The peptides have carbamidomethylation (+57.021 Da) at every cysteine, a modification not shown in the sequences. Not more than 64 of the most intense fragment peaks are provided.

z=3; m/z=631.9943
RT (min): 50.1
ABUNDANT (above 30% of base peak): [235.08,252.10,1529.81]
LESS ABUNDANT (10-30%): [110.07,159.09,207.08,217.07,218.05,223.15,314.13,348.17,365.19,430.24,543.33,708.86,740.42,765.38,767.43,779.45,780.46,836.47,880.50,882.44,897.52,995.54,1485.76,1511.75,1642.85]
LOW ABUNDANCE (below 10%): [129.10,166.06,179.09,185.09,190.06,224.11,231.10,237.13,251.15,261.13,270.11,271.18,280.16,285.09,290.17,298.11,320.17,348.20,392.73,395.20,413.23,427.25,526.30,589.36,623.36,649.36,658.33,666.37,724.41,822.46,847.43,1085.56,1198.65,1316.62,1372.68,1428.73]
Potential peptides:
  NHITTEWDTPRPSARL: 0.90
PTMs: none | Theoretical neutral mass: 1892.9493 Da | Intensity explained: 47% | Bonds covered: 6 of 15 | Stretches of unproven order: N1-H2, T5-E6, W7-D8, T9-R11, P12-L16
Peaks accounted for:
  185.09 int(PS)
  224.11 a2
  235.08 b2-NH3
  252.10 b2
  271.18 y2-NH3
  314.13 int(DTP)
  348.17 b3-NH3
  365.19 b3
  526.30 y5-NH3
  543.33 y5
  765.38 y13++
  779.45 y7-NH3
  880.50 y8-NH3
  897.52 y8
  995.54 y9-NH3
  1198.65 y10
  1428.73 y12
  1511.75 y13-H2O
  1642.85 y14

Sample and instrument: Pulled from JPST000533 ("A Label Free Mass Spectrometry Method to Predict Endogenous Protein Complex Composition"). Species sampled: Arabidopsis thaliana. Protein correlation profiling of native soluble leaf extracts from Arabidopsis to predict the composition of endogenous protein complexes. RuBisCO-depleted cytosol-enriched extracts from two biological replicates were separated by size exclusion and ion exchange chromatography, and each fraction was analysed by label-free LC-MS/MS; elution profiles were clustered to predict complexes. Proteins were proteolysed with trypsin.